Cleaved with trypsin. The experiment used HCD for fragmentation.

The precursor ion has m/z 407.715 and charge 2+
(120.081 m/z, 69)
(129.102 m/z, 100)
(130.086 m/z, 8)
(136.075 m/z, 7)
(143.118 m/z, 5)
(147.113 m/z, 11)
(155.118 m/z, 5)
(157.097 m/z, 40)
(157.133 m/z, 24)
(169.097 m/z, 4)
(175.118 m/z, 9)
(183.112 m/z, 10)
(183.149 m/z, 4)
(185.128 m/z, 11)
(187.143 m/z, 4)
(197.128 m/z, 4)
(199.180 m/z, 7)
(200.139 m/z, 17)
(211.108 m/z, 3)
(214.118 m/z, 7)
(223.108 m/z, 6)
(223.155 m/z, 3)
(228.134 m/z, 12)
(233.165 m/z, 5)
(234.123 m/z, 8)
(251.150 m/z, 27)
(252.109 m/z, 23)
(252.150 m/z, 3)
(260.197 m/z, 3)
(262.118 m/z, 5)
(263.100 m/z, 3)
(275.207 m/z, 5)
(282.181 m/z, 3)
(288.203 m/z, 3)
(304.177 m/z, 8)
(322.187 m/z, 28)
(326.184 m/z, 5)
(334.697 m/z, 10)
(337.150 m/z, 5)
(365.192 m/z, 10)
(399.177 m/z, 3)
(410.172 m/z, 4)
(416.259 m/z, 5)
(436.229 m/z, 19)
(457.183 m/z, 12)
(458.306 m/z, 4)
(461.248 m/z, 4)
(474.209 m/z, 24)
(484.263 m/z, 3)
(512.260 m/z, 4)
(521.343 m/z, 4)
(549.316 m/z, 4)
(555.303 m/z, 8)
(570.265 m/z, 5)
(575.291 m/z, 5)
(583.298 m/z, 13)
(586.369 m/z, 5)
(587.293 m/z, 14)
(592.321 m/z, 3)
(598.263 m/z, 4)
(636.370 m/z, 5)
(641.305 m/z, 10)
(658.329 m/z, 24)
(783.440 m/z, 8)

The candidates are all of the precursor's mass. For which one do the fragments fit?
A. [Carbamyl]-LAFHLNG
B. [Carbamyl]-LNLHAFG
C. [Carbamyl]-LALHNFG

[Carbamyl]-LALHNFG, listed as C.

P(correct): 85%
Peak annotations:
m/z 120.08: immonium F
m/z 129.10: a1
m/z 157.10: b1
m/z 157.13: internal AL-CO
m/z 185.13: internal AL
m/z 200.14: a2
m/z 223.11: y2
m/z 223.16: internal LH-CO
m/z 228.13: b2
m/z 234.12: internal NF-CO
m/z 251.15: internal LH
m/z 252.11: internal HN
m/z 262.12: internal NF
m/z 322.19: internal ALH
m/z 337.15: y3
m/z 365.19: internal LHN
m/z 399.18: internal HNF
m/z 436.23: internal ALHN
m/z 457.18: y4-NH3
m/z 474.21: y4
m/z 512.26: internal LHNF
m/z 570.27: y5-NH3
m/z 575.29: b5-NH3
m/z 587.29: y5
m/z 592.32: b5
m/z 641.31: y6-NH3
m/z 658.33: y6